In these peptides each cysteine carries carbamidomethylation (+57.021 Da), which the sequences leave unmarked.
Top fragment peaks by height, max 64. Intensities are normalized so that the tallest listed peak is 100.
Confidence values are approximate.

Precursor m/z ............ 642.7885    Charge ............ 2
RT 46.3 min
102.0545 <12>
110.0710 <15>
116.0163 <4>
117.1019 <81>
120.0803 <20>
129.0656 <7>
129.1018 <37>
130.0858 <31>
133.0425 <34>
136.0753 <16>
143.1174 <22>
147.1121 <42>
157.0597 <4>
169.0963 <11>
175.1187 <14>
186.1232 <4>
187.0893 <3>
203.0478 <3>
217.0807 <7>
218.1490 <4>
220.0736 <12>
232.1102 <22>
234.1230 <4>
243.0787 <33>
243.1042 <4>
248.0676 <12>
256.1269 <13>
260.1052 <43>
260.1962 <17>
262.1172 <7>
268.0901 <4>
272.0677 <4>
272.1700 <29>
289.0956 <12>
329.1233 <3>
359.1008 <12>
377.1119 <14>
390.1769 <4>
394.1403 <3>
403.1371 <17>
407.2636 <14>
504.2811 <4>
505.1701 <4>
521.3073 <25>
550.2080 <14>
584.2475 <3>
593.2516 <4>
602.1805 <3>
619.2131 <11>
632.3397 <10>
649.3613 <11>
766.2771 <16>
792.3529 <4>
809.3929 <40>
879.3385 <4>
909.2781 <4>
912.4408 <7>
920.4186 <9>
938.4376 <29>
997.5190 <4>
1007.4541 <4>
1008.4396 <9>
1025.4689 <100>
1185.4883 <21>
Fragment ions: 147.1121 y1 | 260.1962 y2 | 407.2636 y3 | 521.3073 y4 | 649.3613 y5 | 809.3929 y6 | 938.4376 y7 | 1025.4689 y8 | 1185.4883 y9 | 593.2516 y9++ | 260.1052 b2 | 129.1018 y1-H2O | 130.0858 y1-NH3 | 504.2811 y4-NH3 | 632.3397 y5-NH3 | 920.4186 y7-H2O | 1007.4541 y8-H2O | 1008.4396 y8-NH3 | 584.2475 y9-H2O++ | 329.1233 b3-H2O | 232.1102 a2 | 217.0807 int(SE) | 220.0736 int(CS-CO) | 234.1230 int(NF-CO) | 248.0676 int(CS) | 262.1172 int(NF) | 289.0956 int(CQ) | 359.1008 int(CSE-H2O) | 377.1119 int(CSE) | 390.1769 int(QNF) | 403.1371 int(CQN) | 505.1701 int(SECQ) | 550.2080 int(CQNF) | 102.0545 Imm-E | 120.0803 Imm-F | 133.0425 Imm-C(cam)
Likeliest peptide: VCSECQNFIK
Conf.: 99%
Mods: only the fixed ones | Chemical formula: C53H85N15O18S2 | Precursor error: -1.1 ppm | Explained intensity: 67% | Species: Mytilus edulis | Precursor neutral mass: 1283.562 Da | Residues the ladder does not order: none

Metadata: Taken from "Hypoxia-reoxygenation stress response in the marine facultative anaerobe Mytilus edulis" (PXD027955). Organism: Mytilus edulis. Sample details: material: digestive gland mitochondria; extract: phosphoprotein enrichment; treatment: hypoxia-reoxygenation (10 min anoxia, 15 min reoxygenation). Proteolysis was carried out with trypsin. Spectra from Q Exactive.